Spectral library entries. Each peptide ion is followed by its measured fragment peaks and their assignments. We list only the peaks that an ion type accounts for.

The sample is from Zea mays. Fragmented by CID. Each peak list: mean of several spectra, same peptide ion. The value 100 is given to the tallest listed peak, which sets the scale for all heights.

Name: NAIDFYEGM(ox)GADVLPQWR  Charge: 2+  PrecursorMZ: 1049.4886
361.191 6 y2
414.192 6 b4
533.263 4 a5
561.257 9 b5
586.301 100 y4
699.383 27 y5
724.320 11 b6
798.453 6 y6
853.360 11 b7
910.383 5 b8
913.474 10 y7
1041.525 11 y9
1057.419 6 b9
1185.476 4 b11
1245.588 9 y11
1512.648 7 b14
ID confidence: 0.99

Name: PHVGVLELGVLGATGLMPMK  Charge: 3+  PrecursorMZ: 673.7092
235.113 5 b2
366.699 6 b7++
375.201 13 y3
389.203 5 y7++
423.242 11 b8++
451.753 29 b9++
501.288 14 b10++
506.239 8 y4
586.343 6 b12++
603.362 6 b6
619.322 5 y5
667.703 5 prec-H2O+++
668.029 7 prec-NH3+++
676.350 37 y6
677.343 11 y6 iso1
700.890 9 b15++
714.399 4 b7-H2O
732.392 37 b7
777.386 16 y7
845.477 8 b8
848.428 29 y8
887.432 7 y9-H2O
888.437 9 y9-NH3
902.494 57 b9
905.448 100 y9
1001.573 53 b10
1018.525 22 y10
1114.664 7 b11
1174.629 6 y12
ID confidence: 0.99